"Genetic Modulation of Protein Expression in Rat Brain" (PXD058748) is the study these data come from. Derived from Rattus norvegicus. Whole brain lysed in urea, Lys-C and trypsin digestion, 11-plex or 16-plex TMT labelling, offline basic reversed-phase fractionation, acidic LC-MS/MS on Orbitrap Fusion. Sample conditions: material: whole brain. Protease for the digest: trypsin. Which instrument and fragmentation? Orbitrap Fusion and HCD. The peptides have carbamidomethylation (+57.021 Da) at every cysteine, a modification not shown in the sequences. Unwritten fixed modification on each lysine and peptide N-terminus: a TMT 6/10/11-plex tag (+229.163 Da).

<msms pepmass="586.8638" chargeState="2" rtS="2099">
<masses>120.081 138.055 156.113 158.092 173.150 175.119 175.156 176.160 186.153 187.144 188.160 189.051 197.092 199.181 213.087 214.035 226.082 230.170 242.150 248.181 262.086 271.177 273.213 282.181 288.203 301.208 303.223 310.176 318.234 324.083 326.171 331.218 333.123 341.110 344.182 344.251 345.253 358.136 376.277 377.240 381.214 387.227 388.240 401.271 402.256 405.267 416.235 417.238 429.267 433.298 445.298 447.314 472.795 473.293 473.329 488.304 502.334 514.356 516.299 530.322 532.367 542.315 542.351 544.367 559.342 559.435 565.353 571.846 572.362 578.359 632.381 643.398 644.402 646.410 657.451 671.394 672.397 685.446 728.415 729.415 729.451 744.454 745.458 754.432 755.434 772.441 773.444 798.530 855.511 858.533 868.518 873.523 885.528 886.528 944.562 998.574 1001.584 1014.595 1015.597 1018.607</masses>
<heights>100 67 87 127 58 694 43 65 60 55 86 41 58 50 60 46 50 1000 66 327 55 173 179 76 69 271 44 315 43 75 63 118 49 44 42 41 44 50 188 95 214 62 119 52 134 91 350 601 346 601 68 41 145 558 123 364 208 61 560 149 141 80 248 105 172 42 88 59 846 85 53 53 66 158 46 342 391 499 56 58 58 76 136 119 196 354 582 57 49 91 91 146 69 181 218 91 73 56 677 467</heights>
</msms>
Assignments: 158.09 (y1-NH3), 175.12 (y1), 230.17 (whole tag), 271.18 (y2-NH3), 273.21 (a1), 288.20 (y2), 301.21 (b1), 401.27 (a2), 429.27 (b2), 502.33 (y4), 514.36 (a3), 542.35 (b3), 643.40 (a4), 671.39 (b4), 754.43 (b5-H2O), 772.44 (b5), 885.53 (b6)
Call: AQLETILR
Confidence: 0.99
PTMs: only the fixed ones; Precursor mass error: +0.2 ppm; Bonds covered: 7 of 7; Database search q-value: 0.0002; Organism: Rattus norvegicus